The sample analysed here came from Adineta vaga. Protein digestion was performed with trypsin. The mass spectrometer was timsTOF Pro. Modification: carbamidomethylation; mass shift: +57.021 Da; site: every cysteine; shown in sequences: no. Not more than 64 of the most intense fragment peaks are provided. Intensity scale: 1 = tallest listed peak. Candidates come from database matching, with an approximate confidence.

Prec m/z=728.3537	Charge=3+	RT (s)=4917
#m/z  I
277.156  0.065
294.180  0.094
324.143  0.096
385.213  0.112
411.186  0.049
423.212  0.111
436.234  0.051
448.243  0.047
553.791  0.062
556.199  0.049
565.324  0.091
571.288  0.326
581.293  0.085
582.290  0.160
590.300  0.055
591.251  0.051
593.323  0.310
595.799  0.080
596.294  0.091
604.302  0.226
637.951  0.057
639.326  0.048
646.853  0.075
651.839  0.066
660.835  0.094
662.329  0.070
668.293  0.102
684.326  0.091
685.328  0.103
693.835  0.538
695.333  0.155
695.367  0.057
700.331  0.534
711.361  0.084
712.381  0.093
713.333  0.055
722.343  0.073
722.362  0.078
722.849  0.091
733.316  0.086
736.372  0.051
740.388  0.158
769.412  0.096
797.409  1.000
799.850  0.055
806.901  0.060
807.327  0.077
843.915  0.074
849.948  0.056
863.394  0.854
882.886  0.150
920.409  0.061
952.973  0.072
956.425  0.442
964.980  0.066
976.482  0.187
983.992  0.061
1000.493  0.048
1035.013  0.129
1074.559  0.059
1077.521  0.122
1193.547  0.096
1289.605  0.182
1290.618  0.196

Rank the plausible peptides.
* WHVGIFGPPDTLYEGGYFK, probability 90%

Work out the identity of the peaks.
277.156 (y2-NH3); 294.180 (y2); 324.143 (b2); 411.186 (int. PPDT); 423.212 (b3); 565.324 (a5); 571.288 (y5); 593.323 (b5); 604.302 (b11++); 651.839 (b12-H2O++); 660.835 (b12++); 685.328 (y12-NH3++); 693.835 (y12++); 700.331 (y6); 713.333 (y13-H2O++); 722.343 (y13++); 722.362 (precursor-H2O+++); 722.849 (y13++ isotope); 740.388 (b6); 769.412 (a7); 797.409 (b7); 806.901 (b14++); 843.915 (y15-NH3++); 863.394 (y7); 976.482 (y8); 1077.521 (y9); 1289.605 (y11); 1290.618 (y11 isotope)

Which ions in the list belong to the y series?
y2, y5, y6, y7, y8, y9, y11, y12 and y13.

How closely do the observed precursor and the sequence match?
Theoretical m/z 728.3581; mass error -6.0 ppm.

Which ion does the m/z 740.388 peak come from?
The ion b6 gives the peak at m/z 740.388; it corresponds to the first 6 residues (WHVGIF), charge 1+.